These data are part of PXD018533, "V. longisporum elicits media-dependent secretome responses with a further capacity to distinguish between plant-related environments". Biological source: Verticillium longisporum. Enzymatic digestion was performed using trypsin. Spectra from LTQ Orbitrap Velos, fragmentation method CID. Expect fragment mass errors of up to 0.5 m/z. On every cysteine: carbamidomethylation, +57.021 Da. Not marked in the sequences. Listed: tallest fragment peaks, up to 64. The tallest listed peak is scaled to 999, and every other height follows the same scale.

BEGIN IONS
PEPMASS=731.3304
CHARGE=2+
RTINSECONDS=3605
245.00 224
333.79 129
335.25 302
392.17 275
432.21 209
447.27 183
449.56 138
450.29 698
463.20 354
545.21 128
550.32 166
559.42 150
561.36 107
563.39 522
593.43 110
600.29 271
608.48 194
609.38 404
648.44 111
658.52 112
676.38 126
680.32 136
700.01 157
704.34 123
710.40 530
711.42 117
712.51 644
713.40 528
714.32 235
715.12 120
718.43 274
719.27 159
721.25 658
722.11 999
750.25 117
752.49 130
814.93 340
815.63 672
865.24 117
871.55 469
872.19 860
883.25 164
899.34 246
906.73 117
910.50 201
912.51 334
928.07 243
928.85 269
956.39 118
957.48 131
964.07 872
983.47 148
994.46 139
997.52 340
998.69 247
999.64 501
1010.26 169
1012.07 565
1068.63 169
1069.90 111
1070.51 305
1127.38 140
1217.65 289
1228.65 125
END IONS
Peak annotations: {"245.00": "b2", "335.25": "y3", "392.17": "b3", "432.21": "y4-18", "450.29": "y4", "463.20": "b4", "550.32": "b5", "563.39": "y5", "609.38": "y10^2", "710.40": "y6", "711.42": "y6 isotope", "722.11": "precursor-18^2", "899.34": "b7", "912.51": "y7", "994.46": "b8-18", "999.64": "y8", "1070.51": "y9", "1127.38": "b9", "1217.65": "y10", "1228.65": "b10"}
ID: DEFASW(+15.99)FLDTSK
Est. probability: 90%
Competing matches: none found
Calculated mass: 1460.6460 Da; Error: +0.2 ppm; Matched intensity: 38%; Backbone bonds with an ion: 9 of 11; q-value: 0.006